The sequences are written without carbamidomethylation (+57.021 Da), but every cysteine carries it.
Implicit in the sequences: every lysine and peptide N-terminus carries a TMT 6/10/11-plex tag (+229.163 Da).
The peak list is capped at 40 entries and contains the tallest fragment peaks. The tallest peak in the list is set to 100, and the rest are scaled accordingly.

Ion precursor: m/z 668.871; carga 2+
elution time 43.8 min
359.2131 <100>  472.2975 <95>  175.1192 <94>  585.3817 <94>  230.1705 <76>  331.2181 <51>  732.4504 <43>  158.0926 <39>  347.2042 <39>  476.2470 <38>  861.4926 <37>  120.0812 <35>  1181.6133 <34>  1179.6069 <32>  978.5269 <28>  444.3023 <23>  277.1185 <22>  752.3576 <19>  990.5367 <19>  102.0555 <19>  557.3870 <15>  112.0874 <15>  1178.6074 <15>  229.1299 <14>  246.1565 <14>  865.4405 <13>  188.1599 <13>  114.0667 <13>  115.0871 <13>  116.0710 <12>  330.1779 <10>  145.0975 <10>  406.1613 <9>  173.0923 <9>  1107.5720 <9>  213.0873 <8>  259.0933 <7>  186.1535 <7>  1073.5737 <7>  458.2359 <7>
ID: ELIFEETAR (prob. 99%)
Mods: only the fixed ones
Chemical formula: C57[13C]4H98N13[15N]O19
Explained intensity: 87%
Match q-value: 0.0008
Species: Mus musculus
Order taken from the database: none
Labelled peaks:
359.2131 <100> [b1]  472.2975 <95> [b2]  175.1192 <94> [y1]  585.3817 <94> [b3]  230.1705 <76> [cleaved tag]  331.2181 <51> [a1]  732.4504 <43> [b4]  158.0926 <39> [y1-NH3]  347.2042 <39> [y3]  476.2470 <38> [y4]  861.4926 <37> [b5]  120.0812 <35> [F immonium]  1181.6133 <34> [unassigned]  1179.6069 <32> [unassigned]  978.5269 <28> [y8]  444.3023 <23> [a2]  277.1185 <22> [FE internal]  752.3576 <19> [y6]  990.5367 <19> [b6]  102.0555 <19> [E immonium]  557.3870 <15> [a3]  112.0874 <15> [R-NH3 immonium]  1178.6074 <15> [unassigned]  229.1299 <14> [y2-NH3]  246.1565 <14> [y2]  865.4405 <13> [y7]  188.1599 <13> [unassigned]  114.0667 <13> [unassigned]  115.0871 <13> [unassigned]  116.0710 <12> [unassigned]  330.1779 <10> [y3-NH3]  145.0975 <10> [TA-CO internal]  406.1613 <9> [FEE internal]  173.0923 <9> [TA internal]  1107.5720 <9> [unassigned]  213.0873 <8> [unassigned]  259.0933 <7> [EE internal]  186.1535 <7> [unassigned]  1073.5737 <7> [b7-H2O]  458.2359 <7> [y4-H2O]

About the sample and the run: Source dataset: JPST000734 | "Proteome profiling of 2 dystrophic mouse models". Material from Mus musculus was analysed. Sample conditions: strain: C57BL/6 background; material: tibialis anterior muscle; health: mixed: healthy and Duchenne muscular dystrophy models; time: 80 weeks of age; multiplexed genotypes: wild type, mdx, mdx52 (3 mice each); fraction: IEF fraction 30. The proteins had been digested by trypsin. MS2 spectra: HCD, acquired on Q Exactive.